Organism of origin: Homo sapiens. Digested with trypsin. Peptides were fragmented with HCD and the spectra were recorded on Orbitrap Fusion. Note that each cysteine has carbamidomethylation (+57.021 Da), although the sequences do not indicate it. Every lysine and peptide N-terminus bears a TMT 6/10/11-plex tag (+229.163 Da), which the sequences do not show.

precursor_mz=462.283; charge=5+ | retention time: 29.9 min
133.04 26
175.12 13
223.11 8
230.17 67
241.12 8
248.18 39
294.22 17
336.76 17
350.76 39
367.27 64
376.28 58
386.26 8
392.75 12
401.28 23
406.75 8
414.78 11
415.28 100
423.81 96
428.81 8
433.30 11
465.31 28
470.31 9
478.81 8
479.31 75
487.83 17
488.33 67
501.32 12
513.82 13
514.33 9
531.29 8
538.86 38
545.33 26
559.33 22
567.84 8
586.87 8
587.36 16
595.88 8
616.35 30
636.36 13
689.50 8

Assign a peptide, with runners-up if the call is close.
KLEQCNTELKK
Reliability: 0.99
Next best: -

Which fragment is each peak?
y1	376.28
y2^2	367.27
y3^2	423.81
y4^2	488.33
y5^2	538.86
y6^2	595.88
b1^2	294.22
b2^2	350.76
b3^2	415.28
b4^2	479.31
b5^2	559.33
b6^2	616.35
y6-H2O^2	586.87
y6-NH3^2	587.36
b4-H2O^2	470.31
imm. C(cam)	133.04
cleaved tag	230.17

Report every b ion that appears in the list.
b1, b2, b3, b4, b5 and b6.

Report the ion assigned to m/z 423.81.
m/z 423.81 is assigned as y3^2, that is, the last 3 residues (LKK), charge 2+.